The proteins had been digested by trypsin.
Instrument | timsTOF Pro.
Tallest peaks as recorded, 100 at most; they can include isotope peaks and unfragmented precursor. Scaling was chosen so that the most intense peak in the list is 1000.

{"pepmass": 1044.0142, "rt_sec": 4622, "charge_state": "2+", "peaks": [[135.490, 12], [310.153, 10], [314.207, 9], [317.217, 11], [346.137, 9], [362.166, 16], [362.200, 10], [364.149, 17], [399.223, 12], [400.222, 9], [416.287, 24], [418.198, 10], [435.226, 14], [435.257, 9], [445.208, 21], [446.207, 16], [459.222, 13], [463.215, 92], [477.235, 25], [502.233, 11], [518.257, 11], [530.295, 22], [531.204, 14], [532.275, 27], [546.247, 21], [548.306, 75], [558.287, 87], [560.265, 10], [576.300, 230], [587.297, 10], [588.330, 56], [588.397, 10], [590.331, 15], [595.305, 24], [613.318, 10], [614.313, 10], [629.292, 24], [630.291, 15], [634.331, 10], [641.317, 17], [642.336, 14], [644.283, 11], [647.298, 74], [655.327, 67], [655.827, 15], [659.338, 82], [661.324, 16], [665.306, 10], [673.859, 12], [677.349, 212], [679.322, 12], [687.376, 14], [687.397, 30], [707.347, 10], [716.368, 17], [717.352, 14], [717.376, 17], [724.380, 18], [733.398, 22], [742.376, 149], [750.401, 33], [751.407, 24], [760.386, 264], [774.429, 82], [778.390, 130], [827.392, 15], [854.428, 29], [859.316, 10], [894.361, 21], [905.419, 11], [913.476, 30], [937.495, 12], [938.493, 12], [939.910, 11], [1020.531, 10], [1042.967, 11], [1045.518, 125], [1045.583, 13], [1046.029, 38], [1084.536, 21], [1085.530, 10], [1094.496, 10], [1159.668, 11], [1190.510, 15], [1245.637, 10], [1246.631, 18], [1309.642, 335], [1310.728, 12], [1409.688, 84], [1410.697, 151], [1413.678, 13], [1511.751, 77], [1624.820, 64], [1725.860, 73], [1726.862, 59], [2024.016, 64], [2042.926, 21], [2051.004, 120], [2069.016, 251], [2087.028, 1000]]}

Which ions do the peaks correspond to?
m/z 314.207: int(VTL)
m/z 317.217: y3+
m/z 362.166: b3+
m/z 416.287: y4+
m/z 445.208: b4-H2O+
m/z 463.215: b4+
m/z 548.306: a5+
m/z 558.287: b5-H2O+
m/z 576.300: b5+
m/z 588.330: y6+
m/z 655.327: y12++
m/z 655.827: y12++ 13C
m/z 659.338: b6-H2O+
m/z 677.349: b6+
m/z 687.397: y7+
m/z 750.401: a7+
m/z 751.407: a7+ 13C
m/z 760.386: b7-H2O+
m/z 774.429: y8+
m/z 778.390: b7+
m/z 854.428: y16-H2O++
m/z 937.495: y9+
m/z 938.493: y9+ 13C
m/z 1020.531: y10-CH4SO+
m/z 1084.536: y10+
m/z 1085.530: y10+ 13C
m/z 1245.637: y12-CH4SO+
m/z 1309.642: y12+
m/z 1410.697: y13+
m/z 1511.751: y14+
m/z 1624.820: y15+
m/z 1725.860: y16+
m/z 1726.862: y16+ 13C
m/z 2087.028: precursor+

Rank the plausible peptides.
- FDVTLTTPQM[Oxidation]YSVGDVGLK (confidence 99%)